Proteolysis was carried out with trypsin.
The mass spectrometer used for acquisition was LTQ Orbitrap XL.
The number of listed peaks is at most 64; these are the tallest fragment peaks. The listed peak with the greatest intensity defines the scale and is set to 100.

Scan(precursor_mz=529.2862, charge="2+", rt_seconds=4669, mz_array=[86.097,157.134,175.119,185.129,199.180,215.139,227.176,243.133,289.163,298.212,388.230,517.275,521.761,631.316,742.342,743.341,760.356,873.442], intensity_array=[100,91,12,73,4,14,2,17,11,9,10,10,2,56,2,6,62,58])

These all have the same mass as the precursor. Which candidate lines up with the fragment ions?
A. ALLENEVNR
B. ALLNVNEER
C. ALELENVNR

It is A, ALLENEVNR. Matched fragment ions of the b and y series: 9 for A, 5 for B and 6 for C.

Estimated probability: 0.99
Peak annotations: 86.097 immonium L/I; 157.134 a2+; 175.119 y1+; 185.129 b2+; 199.180 int(LL-CO); 215.139 int(LE-CO); 227.176 int(LL); 243.133 int(LE); 289.163 y2+; 298.212 b3+; 388.230 y3+; 517.275 y4+; 631.316 y5+; 742.342 y6-H2O+; 760.356 y6+; 873.442 y7+